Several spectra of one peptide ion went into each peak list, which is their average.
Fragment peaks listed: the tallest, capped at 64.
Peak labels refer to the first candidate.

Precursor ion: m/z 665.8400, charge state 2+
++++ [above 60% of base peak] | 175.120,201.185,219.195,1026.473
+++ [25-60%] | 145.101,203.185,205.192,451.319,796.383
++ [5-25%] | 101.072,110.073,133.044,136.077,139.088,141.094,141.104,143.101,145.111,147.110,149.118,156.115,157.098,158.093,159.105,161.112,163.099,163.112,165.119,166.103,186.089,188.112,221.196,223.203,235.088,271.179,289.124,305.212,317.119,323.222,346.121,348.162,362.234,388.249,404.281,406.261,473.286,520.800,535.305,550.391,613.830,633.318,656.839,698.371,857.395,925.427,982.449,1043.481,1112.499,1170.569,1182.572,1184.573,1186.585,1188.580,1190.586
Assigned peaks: 175.120: y1, 796.383: y6, 925.427: y7, 305.212: intact tag, 535.305: b2, 136.077: imm(Y), 158.093: y1-NH3, 656.839: precursor-H2O^2, 633.318: y5, 473.286: y4, 346.121: internal-C(cam)GQ, 406.261: b1, 271.179: y2-NH3, 698.371: b3, 133.044: imm(C(cam)), 1043.481: b6, 101.072: imm(Q)
Best match: (itraq8)-TEYC(cam)GQLR [99%]
Elemental formula: C49[13C]7H91N16[15N]O18S
Calculated mass: 1329.6654 Da
Protein match: Aspartate--tRNA ligase (aspS, P21889)
Residues: 3-10
Protein's organism: Escherichia coli
Stretches of unproven order: G5-Q6

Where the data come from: The sample originates from Escherichia coli. Peptides were fragmented with HCD.